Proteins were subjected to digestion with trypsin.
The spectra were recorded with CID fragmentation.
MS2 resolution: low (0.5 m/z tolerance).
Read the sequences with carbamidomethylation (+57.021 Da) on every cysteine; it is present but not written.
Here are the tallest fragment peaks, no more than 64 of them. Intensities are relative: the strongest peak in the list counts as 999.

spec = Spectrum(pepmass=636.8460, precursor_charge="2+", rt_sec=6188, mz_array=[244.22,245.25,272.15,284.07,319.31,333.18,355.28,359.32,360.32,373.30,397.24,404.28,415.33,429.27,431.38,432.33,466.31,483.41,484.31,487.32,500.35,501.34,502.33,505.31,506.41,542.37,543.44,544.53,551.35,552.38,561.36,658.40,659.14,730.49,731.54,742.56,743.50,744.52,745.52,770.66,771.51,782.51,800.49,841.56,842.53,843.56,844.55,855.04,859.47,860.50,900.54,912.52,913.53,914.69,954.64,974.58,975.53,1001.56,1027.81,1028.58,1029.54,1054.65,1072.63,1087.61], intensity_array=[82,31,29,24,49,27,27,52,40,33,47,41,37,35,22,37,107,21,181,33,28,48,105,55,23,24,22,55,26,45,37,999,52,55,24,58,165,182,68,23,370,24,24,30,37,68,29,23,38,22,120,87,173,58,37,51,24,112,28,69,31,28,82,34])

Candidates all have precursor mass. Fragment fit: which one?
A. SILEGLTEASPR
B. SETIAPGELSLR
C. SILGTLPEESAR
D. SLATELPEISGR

SLATELPEISGR, listed as D. A count of matched b and y ions gives 8 for A, 4 for B, 3 for C and 14 for D.

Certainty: 99%
Explained peaks: y6 = 658.40, y7 = 771.51, b5-H2O = 484.31, y8 = 900.54, y9 = 1001.56, b5 = 502.33, a3 = 244.22, y10 = 1072.63, y3 = 319.31, y9^2 = 501.34, y5 = 561.36, y4-NH3 = 415.33, y4 = 432.33, b9 = 954.64, b4 = 373.30, b8 = 841.56, b3 = 272.15, y10-H2O = 1054.65, b4-H2O = 355.28